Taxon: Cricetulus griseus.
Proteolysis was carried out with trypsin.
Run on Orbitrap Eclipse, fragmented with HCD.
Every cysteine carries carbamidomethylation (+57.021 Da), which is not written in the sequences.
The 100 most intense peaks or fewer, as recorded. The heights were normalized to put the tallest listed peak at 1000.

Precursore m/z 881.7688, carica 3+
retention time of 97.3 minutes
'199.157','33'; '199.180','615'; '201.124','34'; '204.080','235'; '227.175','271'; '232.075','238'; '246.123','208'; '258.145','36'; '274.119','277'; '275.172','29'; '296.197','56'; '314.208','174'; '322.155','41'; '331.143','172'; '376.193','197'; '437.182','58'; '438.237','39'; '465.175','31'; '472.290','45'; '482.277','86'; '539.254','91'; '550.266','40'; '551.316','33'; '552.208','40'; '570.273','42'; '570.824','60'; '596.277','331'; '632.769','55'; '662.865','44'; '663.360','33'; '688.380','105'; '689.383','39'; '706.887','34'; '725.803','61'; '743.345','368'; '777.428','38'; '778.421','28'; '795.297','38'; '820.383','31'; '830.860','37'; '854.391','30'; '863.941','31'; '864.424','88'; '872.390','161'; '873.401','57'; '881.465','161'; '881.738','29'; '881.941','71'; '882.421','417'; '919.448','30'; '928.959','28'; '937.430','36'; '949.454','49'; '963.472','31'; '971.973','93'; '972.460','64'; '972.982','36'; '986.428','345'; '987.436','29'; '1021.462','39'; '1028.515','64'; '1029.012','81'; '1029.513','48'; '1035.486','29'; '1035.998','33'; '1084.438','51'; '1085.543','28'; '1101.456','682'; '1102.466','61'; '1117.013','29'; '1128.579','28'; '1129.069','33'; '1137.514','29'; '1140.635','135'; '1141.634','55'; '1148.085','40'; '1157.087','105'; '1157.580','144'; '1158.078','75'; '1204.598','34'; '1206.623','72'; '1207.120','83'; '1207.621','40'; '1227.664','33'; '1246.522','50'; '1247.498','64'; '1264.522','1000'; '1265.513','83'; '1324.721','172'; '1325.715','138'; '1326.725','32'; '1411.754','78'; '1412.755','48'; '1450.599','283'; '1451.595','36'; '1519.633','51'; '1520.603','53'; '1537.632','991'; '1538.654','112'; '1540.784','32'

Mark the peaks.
[(275.17, "y2"), (438.24, "y3"), (551.32, "y4"), (688.38, "y5"), (1140.64, "y9"), (570.82, "y9^2+"), (1227.66, "y10"), (1324.72, "y11"), (662.87, "y11^2+"), (1411.75, "y12"), (1540.78, "y13"), (863.94, "y15^2+"), (971.97, "y17^2+"), (1028.52, "y18^2+"), (1128.58, "y20^2+"), (1157.09, "y21^2+"), (1206.62, "y22^2+"), (232.08, "b2"), (331.14, "b3"), (258.15, "y2-NH3"), (919.45, "y16-H2O^2+"), (963.47, "y17-NH3^2+"), (1148.09, "y21-H2O^2+"), (570.27, "b6-H2O"), (204.08, "a2"), (689.38, "y5 isotope"), (1029.01, "y18^2+ isotope"), (1029.51, "y18^2+ 2nd isotope"), (1141.63, "y9 isotope"), (1157.58, "y21^2+ isotope"), (1158.08, "y21^2+ 2nd isotope"), (1207.12, "y22^2+ isotope"), (1207.62, "y22^2+ 2nd isotope"), (1325.72, "y11 isotope"), (1326.73, "y11 2nd isotope"), (1412.76, "y12 isotope")]

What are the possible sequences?
CAVGSILSEGEESPSPELIHLYQK
Confidence in the match: 0.99
Alternatives: none
Probably co-isolated: LISWYDNEFGYSNR (2+), giving b2 227.18, b3 314.21, y3 376.19, y4 539.25, y5 596.28, y6 743.35, y7 872.39, y8 986.43, b8 1021.46, y9 1101.46, y10 1264.52, y11 1450.60, y12 1537.63